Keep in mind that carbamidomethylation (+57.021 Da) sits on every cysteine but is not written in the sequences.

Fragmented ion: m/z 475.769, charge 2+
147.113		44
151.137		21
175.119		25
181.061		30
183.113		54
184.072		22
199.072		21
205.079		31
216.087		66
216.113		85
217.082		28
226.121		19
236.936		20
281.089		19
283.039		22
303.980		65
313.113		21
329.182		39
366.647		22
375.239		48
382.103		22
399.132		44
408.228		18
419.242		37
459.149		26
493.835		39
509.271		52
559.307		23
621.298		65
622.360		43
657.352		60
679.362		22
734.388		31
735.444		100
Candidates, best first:
- SQIITNFK (secure, 99%)
Bond coverage: 6 of 7 | Protein match: Heat shock 70 kDa protein 4L (hspa4l, X1WBR5) | Residues: 54-61
Assigned peaks:
y6: 735.44
b6: 657.35
y4: 509.27
y1: 147.11
y5: 622.36
b3: 329.18
b2-NH3: 199.07
y3: 408.23

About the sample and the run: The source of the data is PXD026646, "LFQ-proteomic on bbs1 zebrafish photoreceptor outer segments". Organism of origin: Danio rerio. Study of the role of Bbs1/BBSome in zebrafish photoreceptor outer segment protein composition. Outer segments were mechanically isolated and sucrose-gradient enriched from adult (5 month) zygotic bbs1 mutants and wild-type sibling controls (4 pooled samples each) and analysed by label-free quantitative proteomics. Conditions of this sample: material: photoreceptor outer segments (retina); genotype: bbs1 knockout; time: adult, 5 months; extract: sucrose gradient enriched outer segments. Proteins were digested with trypsin. Spectra from Q Exactive HF, fragmentation method HCD.